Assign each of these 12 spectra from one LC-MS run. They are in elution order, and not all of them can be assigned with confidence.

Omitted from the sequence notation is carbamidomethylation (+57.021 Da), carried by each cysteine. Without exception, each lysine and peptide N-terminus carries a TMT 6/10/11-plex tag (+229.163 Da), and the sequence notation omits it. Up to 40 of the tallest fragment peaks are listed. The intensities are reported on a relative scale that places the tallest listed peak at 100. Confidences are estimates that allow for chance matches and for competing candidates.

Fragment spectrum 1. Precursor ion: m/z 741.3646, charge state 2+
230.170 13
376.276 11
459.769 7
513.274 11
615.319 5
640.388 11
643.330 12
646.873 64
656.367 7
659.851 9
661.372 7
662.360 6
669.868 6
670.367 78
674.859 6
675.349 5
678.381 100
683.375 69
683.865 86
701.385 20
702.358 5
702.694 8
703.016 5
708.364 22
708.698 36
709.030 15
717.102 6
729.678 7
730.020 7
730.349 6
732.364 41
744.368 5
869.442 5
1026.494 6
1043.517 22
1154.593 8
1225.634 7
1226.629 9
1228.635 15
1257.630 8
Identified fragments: 376.276 = y1 +K, 640.388 = y3 +YT, 675.349 = b3 +ERC, 869.442 = y5-H3PO4, 513.274 = y6-H3PO4++, 744.368 = b4-H3PO4, 732.364 = parent-H2O++, 230.170 = whole tag
Top hit: ERCS[+79.9663]YTK
Assignment confidence: high

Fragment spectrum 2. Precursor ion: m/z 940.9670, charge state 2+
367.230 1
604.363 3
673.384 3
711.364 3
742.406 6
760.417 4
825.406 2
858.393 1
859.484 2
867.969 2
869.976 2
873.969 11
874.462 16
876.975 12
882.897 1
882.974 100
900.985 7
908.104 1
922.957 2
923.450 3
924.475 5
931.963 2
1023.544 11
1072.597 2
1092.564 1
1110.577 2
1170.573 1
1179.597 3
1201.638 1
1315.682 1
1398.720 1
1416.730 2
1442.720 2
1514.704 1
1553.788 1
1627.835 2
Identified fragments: 604.363 = y3 +NNK, 858.393 = y5 +SS[+79.9663], 1170.573 = y8 +NVV, 1514.704 = y11 +TNE, 367.230 = b1 +H, 711.364 = b4 +TNE, 825.406 = b5 +N, 924.475 = b6 +V, 1023.544 = b7 +V, 1110.577 = b8 +S, 673.384 = y4-H3PO4, 760.417 = y5-H3PO4, 859.484 = y6-H3PO4, 1072.597 = y8-H3PO4, 1201.638 = y9-H3PO4, 1315.682 = y10-H3PO4, 1416.730 = y11-H3PO4, 1092.564 = b8-H2O, 1179.597 = b9-H3PO4, 931.963 = parent-H2O++
Top hit: HTNENVVSS[+79.9663]NNK
Assignment confidence: high

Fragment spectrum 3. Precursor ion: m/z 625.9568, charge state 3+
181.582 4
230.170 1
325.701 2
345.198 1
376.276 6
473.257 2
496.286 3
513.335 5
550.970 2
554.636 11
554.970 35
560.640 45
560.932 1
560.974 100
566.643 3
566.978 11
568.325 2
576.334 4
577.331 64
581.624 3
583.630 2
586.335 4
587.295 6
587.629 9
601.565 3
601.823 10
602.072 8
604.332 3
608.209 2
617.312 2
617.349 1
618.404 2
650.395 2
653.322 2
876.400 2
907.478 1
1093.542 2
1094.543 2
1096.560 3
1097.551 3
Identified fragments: 376.276 = y1 +K, 513.335 = y2 +H, 650.395 = y3 +H, 325.701 = y3++, 496.286 = y6++ +NNI, 653.322 = y8++ +FS[+79.9663], 604.332 = y8-H3PO4++, 473.257 = b3-H3PO4, 230.170 = whole tag
Top hit: SSS[+79.9663]FS[+79.9663]NNIHHK
Assignment confidence: low
Could also be: S[+79.9663]SSFS[+79.9663]NNIHHK (very low); SS[+79.9663]SFS[+79.9663]NNIHHK (very low)

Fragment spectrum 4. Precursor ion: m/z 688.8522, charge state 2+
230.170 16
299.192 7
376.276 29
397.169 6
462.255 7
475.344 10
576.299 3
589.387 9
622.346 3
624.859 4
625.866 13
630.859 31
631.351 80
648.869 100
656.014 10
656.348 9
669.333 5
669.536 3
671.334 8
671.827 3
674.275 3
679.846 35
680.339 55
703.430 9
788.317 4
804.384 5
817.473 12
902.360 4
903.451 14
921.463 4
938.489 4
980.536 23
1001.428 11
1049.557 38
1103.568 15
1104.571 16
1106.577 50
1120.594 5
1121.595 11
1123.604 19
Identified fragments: 376.276 = y1 +K, 475.344 = y2 +V, 589.387 = y3 +N, 703.430 = y4 +N, 817.473 = y5 +N, 980.536 = y6 +Y, 397.169 = b1 +S[+79.9663], 674.275 = b3 +YN, 788.317 = b4 +N, 902.360 = b5 +N, 1001.428 = b6 +V, 462.255 = b2-H3PO4, 576.299 = b3-H3PO4, 804.384 = b5-H3PO4, 903.451 = b6-H3PO4, 679.846 = parent-H2O++, 680.339 = parent-NH3++, 230.170 = whole tag
Top hit: S[+79.9663]YNNNVK
Assignment confidence: very high

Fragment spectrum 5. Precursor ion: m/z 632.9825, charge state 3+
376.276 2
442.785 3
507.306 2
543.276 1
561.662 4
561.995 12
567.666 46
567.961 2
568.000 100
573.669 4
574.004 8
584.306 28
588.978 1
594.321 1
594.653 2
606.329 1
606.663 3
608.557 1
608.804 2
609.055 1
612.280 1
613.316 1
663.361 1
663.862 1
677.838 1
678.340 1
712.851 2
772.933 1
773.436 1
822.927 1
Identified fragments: 376.276 = y1 +K, 543.276 = y2 +S[+79.9663], 613.316 = b6++, 677.838 = b7++ +E, 442.785 = b4-H3PO4++, 507.306 = b5-H3PO4++, 678.340 = b7++ isotope
Top hit: EVKS[+79.9663]ENES[+79.9663]K
Assignment confidence: high

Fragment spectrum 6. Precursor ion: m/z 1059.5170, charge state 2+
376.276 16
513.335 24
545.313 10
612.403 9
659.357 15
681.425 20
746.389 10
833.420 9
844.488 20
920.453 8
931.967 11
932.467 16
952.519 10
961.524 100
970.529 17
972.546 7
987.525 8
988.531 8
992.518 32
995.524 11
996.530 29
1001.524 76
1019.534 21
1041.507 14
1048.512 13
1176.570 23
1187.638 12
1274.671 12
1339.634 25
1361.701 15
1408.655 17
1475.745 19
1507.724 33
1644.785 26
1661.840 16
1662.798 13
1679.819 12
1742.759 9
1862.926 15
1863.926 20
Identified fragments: 376.276 = y1 +K, 513.335 = y2 +H, 612.403 = y3 +V, 545.313 = b3 +ESV, 659.357 = b4 +N, 746.389 = b5 +S, 833.420 = b6 +S, 920.453 = b7 +S, 1048.512 = b8 +Q, 1176.570 = b9 +Q, 1339.634 = b10 +Y, 1742.759 = b13 +S[+79.9663]VH, 681.425 = y4-H3PO4, 844.488 = y5-H3PO4, 972.546 = y6-H3PO4, 1187.638 = y8-H3PO4, 1274.671 = y9-H3PO4, 1361.701 = y10-H3PO4, 1475.745 = y11-H3PO4, 1661.840 = y13-H3PO4, 1408.655 = b11-H3PO4, 1507.724 = b12-H3PO4, 1644.785 = b13-H3PO4
Top hit: ESVNSSSQQYS[+79.9663]VHK
Assignment confidence: very high

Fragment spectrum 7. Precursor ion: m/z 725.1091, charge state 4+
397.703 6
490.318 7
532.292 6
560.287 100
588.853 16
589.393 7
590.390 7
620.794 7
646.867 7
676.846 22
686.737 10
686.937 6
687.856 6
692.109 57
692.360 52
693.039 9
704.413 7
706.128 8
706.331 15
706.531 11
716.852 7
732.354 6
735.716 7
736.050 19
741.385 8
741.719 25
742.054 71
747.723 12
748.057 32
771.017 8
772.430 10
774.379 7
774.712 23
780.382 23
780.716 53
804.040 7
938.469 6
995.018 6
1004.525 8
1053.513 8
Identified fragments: 490.318 = y2 +NK, 589.393 = y3 +V, 704.413 = y4 +D, 588.853 = y6++ +KD, 560.287 = b3 +SNE, 397.703 = b5++ +PH, 532.292 = a3
Top hit: SNEPHTETNS[+79.9663]SIDKDDVNK
Assignment confidence: very low
Could also be: SNEPHTETNSS[+79.9663]IDKDDVNK (very low); SNEPHT[+79.9663]ETNSSIDKDDVNK (very low); SNEPHTET[+79.9663]NSSIDKDDVNK (very low)

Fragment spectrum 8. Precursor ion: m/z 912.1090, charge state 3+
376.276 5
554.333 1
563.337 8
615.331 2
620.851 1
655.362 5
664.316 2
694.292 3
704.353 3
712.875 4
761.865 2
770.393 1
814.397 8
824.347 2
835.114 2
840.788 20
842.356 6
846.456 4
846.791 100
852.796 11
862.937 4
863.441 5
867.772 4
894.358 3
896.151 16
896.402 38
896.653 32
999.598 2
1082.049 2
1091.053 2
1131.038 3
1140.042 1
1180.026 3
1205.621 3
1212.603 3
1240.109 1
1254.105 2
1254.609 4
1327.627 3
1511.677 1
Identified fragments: 376.276 = y1 +K, 563.337 = y5++, 620.851 = y6++ +D, 704.353 = y7++ +S[+79.9663], 761.865 = y8++ +D, 1212.603 = b6, 1327.627 = b7 +D, 664.316 = b7++, 1180.026 = b13++, 554.333 = y5-H2O++, 655.362 = y7-H3PO4++, 712.875 = y8-H3PO4++, 770.393 = y9-H3PO4++, 999.598 = b5-H3PO4, 615.331 = b7-H3PO4++, 1511.677 = b9-H3PO4, 1131.038 = b13-H3PO4++
Top hit: NS[+79.9663]QKTDDS[+79.9663]DYKNDK
Assignment confidence: moderate
Could also be: NSQKT[+79.9663]DDS[+79.9663]DYKNDK (very low)

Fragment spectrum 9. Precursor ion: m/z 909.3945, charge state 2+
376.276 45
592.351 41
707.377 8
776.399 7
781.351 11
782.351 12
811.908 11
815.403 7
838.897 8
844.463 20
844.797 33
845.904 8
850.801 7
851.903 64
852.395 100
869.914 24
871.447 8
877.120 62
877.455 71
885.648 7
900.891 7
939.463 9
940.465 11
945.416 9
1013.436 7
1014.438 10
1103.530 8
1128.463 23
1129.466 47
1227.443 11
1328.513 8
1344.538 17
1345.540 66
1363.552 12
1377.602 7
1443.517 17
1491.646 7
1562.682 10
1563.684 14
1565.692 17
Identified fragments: 376.276 = y1 +K, 592.351 = y3 +TD, 707.377 = y4 +D, 781.351 = b4, 776.399 = y5-H3PO4, 939.463 = y6-H3PO4, 1013.436 = b6-H3PO4, 1128.463 = b7-H3PO4, 1344.538 = b9-H3PO4, 900.891 = parent-NH3++
Top hit: NCNYYS[+79.9663]DTDK
Assignment confidence: very high

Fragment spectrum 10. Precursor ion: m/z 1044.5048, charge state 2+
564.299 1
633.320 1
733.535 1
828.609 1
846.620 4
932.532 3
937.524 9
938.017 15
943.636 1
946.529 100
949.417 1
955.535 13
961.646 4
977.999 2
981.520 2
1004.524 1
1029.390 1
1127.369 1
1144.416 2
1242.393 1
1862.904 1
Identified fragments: 733.535 = y2 +KK, 846.620 = y3 +I, 961.646 = y4 +D, 564.299 = b3 +GYN, 1127.369 = b7, 1242.393 = b8 +D, 828.609 = y3-H2O, 943.636 = y4-H2O, 633.320 = b4-H3PO4, 1029.390 = b7-H3PO4, 1144.416 = b8-H3PO4
Top hit: GYNS[+79.9663]NS[+79.9663]DDIKK
Assignment confidence: high

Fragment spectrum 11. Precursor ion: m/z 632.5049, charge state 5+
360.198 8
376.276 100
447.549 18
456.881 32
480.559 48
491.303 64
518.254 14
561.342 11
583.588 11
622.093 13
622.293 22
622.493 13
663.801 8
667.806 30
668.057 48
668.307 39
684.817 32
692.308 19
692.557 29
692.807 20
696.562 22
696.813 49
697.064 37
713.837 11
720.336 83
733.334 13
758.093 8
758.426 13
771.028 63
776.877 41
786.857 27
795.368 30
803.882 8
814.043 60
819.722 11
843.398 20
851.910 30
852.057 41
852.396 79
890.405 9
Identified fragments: 376.276 = y1 +K, 491.303 = y2 +D, 360.198 = y4++ +NN, 803.882 = y11++, 684.817 = b9++, 456.881 = b9+++, 720.336 = b10++ +A, 480.559 = b10+++, 776.877 = b11++ +I, 518.254 = b11+++, 733.334 = b16+++, 771.028 = b17+++ +I, 814.043 = b18+++ +E, 852.057 = b19+++ +N, 713.837 = y10-NH3++, 795.368 = y11-NH3++, 851.910 = y12-NH3++, 852.396 = b19+++ isotope
Top hit: HLQNS[+79.9663]HENVAIYDTHEIENNDK
Assignment confidence: high

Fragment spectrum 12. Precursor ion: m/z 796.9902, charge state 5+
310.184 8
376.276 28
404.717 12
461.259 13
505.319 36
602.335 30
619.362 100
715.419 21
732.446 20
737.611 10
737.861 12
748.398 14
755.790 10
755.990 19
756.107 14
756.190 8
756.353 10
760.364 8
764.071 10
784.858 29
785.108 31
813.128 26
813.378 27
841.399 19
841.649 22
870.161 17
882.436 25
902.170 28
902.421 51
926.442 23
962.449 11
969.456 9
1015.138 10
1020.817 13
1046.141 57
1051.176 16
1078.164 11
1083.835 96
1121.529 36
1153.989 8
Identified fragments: 376.276 = y1 +K, 505.319 = y2 +E, 619.362 = y3 +N, 310.184 = y3++, 732.446 = y4 +L, 1020.817 = y21+++, 404.717 = b5++, 461.259 = b6++ +L, 882.436 = b13++, 962.449 = b14++ +C, 1153.989 = b17++ +S[+79.9663]TD, 926.442 = b19+++ +LK, 969.456 = b20+++ +E, 1046.141 = b22+++ +DD, 1083.835 = b23+++ +I, 1121.529 = b24+++ +L, 602.335 = y3-NH3, 715.419 = y4-NH3
Top hit: HVNNNLDNNRDDICS[+79.9663]TDLKEDDILNEK
Assignment confidence: moderate
Could also be: HVNNNLDNNRDDICST[+79.9663]DLKEDDILNEK (very low)

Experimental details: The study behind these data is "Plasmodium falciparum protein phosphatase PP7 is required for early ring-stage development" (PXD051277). Source organism: Plasmodium falciparum 3D7. Experimental condition: strain: 3D7 DiCre PP7-HA:loxP; material: schizonts (saponin-lysed parasite pellet); medium: RPMI 1640 with Albumax II in human erythrocytes; extract: SMOAC phosphopeptide enrichment, basic reversed-phase fractionation; tmt channels: vehicle (DMSO) vs rapamycin-induced PP7 disruption, 5 each; fraction: fraction 4. The proteins underwent trypsin digestion. How were the spectra acquired? On Orbitrap Eclipse, using CID.